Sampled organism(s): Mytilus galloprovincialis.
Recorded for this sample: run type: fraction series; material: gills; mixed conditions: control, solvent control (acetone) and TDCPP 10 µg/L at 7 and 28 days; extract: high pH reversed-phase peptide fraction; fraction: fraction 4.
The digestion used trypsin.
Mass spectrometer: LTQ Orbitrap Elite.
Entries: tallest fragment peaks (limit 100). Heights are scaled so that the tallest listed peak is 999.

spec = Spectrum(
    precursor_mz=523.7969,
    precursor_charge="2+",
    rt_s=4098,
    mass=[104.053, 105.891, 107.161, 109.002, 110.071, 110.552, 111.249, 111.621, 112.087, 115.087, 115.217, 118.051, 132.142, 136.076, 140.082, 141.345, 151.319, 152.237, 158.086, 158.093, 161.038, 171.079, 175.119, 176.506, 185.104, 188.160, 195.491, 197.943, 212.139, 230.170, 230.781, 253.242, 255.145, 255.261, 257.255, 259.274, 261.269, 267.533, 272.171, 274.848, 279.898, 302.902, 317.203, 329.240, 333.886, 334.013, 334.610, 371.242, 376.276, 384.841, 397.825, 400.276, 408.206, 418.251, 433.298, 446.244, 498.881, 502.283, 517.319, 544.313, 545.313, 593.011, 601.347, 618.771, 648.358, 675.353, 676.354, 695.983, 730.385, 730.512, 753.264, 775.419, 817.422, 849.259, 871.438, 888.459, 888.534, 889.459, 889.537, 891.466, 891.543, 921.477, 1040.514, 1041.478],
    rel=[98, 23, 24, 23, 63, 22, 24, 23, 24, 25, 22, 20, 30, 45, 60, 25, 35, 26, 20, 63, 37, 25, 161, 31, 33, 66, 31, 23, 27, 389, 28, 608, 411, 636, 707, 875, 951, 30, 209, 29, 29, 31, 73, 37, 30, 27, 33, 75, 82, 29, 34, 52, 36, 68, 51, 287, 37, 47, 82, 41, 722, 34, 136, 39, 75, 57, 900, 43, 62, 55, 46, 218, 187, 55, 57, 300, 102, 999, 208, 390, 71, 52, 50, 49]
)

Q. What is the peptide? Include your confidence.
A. (+229.16)-SEVMVPR (very high, 99%)

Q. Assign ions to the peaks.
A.
| m/z | ion |
|---|---|
| 175.119 | y_1 |
| 272.171 | y_2 |
| 371.242 | y_3 |
| 502.283 | y_4 |
| 601.347 | y_5 |
| 730.385 | y_6 |
| 317.203 | b_1 |
| 446.244 | b_2 |
| 545.313 | b_3 |
| 676.354 | b_4 |
| 775.419 | b_5 |
| 158.093 | y_1-NH3 |
| 255.145 | y_2-NH3 |
| 418.251 | a_2 |
| 517.319 | a_3 |
| 648.358 | a_4 |
| 104.053 | imm. M |
| 112.087 | imm. R-NH3 |
| 230.170 | cleaved tag |

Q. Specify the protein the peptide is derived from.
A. Insulin-like growth factor 2 mRNA-binding protein 1 (MGAL_10B074132, A0A8B6DGX5), residues 518 to 524.

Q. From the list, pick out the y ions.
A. y1, y2, y3, y4, y5 and y6.

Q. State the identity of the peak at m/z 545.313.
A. The peak at m/z 545.313 is assigned to b_3, which represents the first 3 residues (SEV), charge 1+.